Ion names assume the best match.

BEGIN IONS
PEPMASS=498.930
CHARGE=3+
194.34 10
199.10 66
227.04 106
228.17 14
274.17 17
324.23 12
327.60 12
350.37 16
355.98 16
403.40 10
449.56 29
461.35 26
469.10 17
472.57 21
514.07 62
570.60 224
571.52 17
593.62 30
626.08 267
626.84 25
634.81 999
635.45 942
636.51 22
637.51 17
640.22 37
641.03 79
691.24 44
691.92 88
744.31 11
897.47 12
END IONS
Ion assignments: 449.56 is y7^2 | 514.07 is y8^2 +E | 570.60 is y9^2 +L | 634.81 is y10^2 +E | 691.24 is y11^2 +I | 461.35 is y11^3 | 227.04 is b2 +II | 199.10 is a2 | 626.08 is y10-18^2 or y10-17^2
Leading candidate: IIELEDELHEVR
Posterior probability: 0.99
PTMs: none
Molecular formula: C65H107N17O23
Monoisotopic mass: 1493.7726 Da
Share of listed intensity explained: 56%
Bond coverage: 5 of 11
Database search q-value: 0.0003
Protein match: Os05g0168800 protein (Os05g0168800, Q0DKF2)
Species: Oryza sativa
Neutral mass: 1493.768 Da

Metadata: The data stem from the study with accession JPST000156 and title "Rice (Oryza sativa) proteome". The sample originates from Oryza sativa. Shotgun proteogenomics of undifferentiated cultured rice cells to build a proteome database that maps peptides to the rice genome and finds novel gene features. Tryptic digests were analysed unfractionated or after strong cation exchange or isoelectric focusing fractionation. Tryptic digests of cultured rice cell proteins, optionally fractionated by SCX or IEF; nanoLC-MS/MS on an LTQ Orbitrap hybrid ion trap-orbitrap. Digestion protease: trypsin. The instrument was LTQ Orbitrap. Fragment masses are of low resolution, good to about 0.5 m/z.